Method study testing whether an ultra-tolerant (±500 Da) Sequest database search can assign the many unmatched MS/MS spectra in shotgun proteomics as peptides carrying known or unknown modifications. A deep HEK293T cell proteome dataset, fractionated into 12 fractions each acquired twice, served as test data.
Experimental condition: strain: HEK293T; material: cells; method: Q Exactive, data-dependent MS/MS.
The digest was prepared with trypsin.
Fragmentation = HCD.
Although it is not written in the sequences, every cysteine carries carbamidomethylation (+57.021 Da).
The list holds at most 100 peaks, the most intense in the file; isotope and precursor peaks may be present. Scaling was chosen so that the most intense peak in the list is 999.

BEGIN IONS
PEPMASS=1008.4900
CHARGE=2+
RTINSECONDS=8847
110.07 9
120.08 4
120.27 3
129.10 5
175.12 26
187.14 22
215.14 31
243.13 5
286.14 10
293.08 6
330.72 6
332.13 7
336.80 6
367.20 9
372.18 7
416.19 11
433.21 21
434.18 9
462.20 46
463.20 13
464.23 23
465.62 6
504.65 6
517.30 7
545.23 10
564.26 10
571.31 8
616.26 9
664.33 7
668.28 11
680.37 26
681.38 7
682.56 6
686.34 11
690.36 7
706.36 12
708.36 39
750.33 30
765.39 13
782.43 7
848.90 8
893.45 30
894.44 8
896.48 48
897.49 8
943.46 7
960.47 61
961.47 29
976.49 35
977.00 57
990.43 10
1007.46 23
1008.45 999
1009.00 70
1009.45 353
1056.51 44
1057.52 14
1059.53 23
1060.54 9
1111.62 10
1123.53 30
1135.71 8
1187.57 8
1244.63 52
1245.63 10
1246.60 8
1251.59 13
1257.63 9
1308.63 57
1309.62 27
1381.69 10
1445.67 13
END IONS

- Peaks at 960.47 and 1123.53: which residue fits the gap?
  They sit 163.06 apart, and that matches tyrosine (Y) (residue mass 163.06).

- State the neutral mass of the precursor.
  A neutral mass of 2014.965 Da follows from (m/z − 1.00728) × 2.

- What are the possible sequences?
  TLLDQHGQYPIWM(+15.99)NQR
Estimated confidence: almost certain, 99%

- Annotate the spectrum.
  - 960.47: y7
- 1308.63: y10
- 896.48: y7-CH4SO
- 1056.51: b9
- 708.36: b6
- 976.49: precursor-CH4SO++
- 215.14: b2
- 750.33: y5
- 1123.53: y8
- 893.45: b8
- 1309.62: y10 13C
- 175.12: y1
- 680.37: a6
- 1059.53: y8-CH4SO
- 187.14: a2
- 1445.67: y11
- 765.39: b7
- 1251.59: y9
- 686.34: y5-CH4SO
- 564.26: y4
- 110.07: imm H
- 1060.54: y8-CH4SO 13C
- 848.90: b14-NH3++
- 571.31: b5
- 690.36: b6-H2O

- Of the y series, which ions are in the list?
  y1, y4, y5, y7, y8, y9, y10 and y11.